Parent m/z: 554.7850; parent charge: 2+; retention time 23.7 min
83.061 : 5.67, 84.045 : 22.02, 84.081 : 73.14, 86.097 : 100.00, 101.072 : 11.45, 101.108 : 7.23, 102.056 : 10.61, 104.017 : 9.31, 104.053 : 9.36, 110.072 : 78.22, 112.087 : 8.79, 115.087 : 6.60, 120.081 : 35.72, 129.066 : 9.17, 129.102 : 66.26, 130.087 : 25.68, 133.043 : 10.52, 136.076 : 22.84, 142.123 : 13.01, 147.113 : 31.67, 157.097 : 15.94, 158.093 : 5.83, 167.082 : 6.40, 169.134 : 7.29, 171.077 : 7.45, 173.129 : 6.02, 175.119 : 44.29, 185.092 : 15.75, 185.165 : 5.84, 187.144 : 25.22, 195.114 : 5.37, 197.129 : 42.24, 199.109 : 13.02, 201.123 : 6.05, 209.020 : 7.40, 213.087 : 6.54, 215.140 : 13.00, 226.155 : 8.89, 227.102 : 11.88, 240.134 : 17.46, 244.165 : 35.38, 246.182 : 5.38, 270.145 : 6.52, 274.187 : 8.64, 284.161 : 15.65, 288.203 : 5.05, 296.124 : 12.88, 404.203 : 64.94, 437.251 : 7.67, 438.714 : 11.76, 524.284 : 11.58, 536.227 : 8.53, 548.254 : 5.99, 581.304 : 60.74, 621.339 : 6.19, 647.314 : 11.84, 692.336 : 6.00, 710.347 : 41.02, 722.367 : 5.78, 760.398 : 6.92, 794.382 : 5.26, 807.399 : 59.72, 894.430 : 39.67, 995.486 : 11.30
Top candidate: LTSPEGSYVR - 0.99
Calculated mass: 1107.5560 Da; Intensity explained: 54%; Bonds covered: 9 of 9; Precursor neutral mass: 1107.555 Da
Annotated peaks:
84.045	Imm-E-H2O
86.097	Imm-L/I
102.056	Imm-E
112.087	Imm-R-NH3
136.076	Imm-Y
157.097	internal SP-CO
158.093	y1-NH3
167.082	internal SP-H2O
175.119	y1
185.092	internal SP
187.144	a2
197.129	b2-H2O
199.109	internal PE-CO
215.140	b2
227.102	internal PE
274.187	y2
284.161	b3-H2O
404.203	y7++
437.251	y3
438.714	y8-H2O++
524.284	y4
581.304	y5
692.336	y6-H2O
710.347	y6
807.399	y7
894.430	y8
995.486	y9

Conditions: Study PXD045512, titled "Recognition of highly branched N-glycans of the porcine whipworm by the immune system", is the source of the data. Sample from Trichuris suis. The digestion used trypsin. The instrument in this experiment was Q Exactive.